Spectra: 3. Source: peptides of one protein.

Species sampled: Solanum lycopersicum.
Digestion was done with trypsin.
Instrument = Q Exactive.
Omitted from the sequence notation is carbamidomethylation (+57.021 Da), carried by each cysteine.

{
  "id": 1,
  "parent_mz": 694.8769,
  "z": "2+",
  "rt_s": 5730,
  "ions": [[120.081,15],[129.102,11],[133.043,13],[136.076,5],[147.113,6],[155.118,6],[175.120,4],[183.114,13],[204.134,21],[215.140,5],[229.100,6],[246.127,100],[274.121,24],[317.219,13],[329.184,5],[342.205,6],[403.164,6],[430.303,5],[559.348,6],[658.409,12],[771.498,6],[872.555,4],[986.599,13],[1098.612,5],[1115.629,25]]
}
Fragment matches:
- 129.10: y1-H2O
- 133.04: a1
- 147.11: y1
- 204.13: y2
- 215.14: int TL
- 246.13: a2
- 274.12: b2
- 317.22: y3
- 329.18: int NTL
- 342.21: int LVE
- 403.16: b3
- 430.30: y4
- 559.35: y5
- 658.41: y6
- 771.50: y7
- 872.56: y8
- 986.60: y9
- 1098.61: y10-NH3
- 1115.63: y10
Peptide matches:
#1 CLENTLVELLGK: 99%

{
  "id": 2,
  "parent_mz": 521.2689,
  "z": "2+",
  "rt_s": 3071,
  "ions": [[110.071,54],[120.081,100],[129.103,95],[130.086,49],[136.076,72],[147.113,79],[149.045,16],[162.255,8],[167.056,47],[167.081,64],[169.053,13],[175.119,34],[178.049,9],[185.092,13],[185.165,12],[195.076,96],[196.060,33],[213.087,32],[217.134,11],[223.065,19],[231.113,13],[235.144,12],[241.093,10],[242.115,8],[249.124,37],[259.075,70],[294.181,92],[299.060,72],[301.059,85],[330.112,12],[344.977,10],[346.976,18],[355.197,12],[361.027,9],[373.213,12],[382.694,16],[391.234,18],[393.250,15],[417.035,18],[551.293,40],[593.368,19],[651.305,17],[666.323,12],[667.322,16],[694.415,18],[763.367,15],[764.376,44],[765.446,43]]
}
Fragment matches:
- 120.08: Imm-F
- 129.10: y1-H2O
- 130.09: y1-NH3
- 147.11: y1
- 213.09: b2-CH4SO
- 259.08: b2-H2O
- 294.18: y2
- 330.11: b3-H2O
- 393.25: y3
- 593.37: y5
- 694.42: y6
- 765.45: y7
Peptide matches:
#1 EM(ox)ATSIVFK: 99%

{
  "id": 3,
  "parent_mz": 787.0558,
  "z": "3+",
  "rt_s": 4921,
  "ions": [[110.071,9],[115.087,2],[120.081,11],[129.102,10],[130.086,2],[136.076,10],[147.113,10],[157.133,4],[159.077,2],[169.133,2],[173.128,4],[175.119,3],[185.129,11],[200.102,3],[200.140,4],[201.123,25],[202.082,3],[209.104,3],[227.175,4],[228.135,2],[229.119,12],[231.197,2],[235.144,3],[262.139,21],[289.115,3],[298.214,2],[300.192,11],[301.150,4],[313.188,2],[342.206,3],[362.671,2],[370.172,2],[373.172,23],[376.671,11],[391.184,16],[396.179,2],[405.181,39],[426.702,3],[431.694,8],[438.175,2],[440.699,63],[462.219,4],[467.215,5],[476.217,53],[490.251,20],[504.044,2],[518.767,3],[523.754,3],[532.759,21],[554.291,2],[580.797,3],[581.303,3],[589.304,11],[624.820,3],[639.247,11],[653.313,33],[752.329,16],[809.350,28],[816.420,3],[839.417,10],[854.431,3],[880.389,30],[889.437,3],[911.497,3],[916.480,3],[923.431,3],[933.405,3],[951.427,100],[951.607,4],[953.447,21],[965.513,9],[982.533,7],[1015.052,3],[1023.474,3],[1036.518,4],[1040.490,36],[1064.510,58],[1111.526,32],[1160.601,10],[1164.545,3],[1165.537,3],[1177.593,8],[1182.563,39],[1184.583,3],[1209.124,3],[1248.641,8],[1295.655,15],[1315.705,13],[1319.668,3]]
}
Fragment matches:
- 110.07: Imm-H
- 129.10: y1-H2O
- 130.09: y1-NH3
- 136.08: Imm-Y
- 147.11: y1
- 157.13: int AL-CO
- 159.08: int AS
- 185.13: int AL
- 200.10: int GAA
- 201.12: int VE-CO
- 202.08: int SN
- 209.10: b2
- 227.18: int LL
- 228.14: int GIG
- 229.12: int VE
- 262.14: y2
- 289.12: int SNS
- 298.21: int ALL
- 301.15: int NSV
- 313.19: int IGAA
- 373.17: y3-H2O
- 376.67: b8++
- 391.18: y3
- 396.18: b9-H2O++
- 405.18: b9++
- 431.69: b10-H2O++
- 438.18: b4
- 440.70: b10++
- 467.22: b11-H2O++
- 476.22: b11++
- 490.25: y4
- 523.75: b12-H2O++
- 532.76: b12++
- 589.30: b13++
- 624.82: b14++
- 639.25: b7
- 653.31: y5
- 752.33: b8
- 809.35: b9
- 839.42: y7
- 880.39: b10
- 923.43: a11
- 951.43: b11
- 1036.52: a12
- 1040.49: y9
- 1064.51: b12
- 1111.53: y10
- 1164.55: y11-H2O
- 1165.54: y11-NH3
- 1177.59: b13
- 1182.56: y11
- 1248.64: b14
- 1295.66: y12
- 1319.67: b15
Peptide matches:
#1 HANDGSGIGAALLAASNSVYVEDK: 99%

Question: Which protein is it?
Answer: Phosphotransferase (Hxk2, A0A3Q7GWB5).

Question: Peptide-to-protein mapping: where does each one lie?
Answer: CLENTLVELLGK (452-463), EMATSIVFK (464-472), HANDGSGIGAALLAASNSVYVEDK (473-496).

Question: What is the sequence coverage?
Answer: They cover 9% of the protein, 45 of its 496 residues.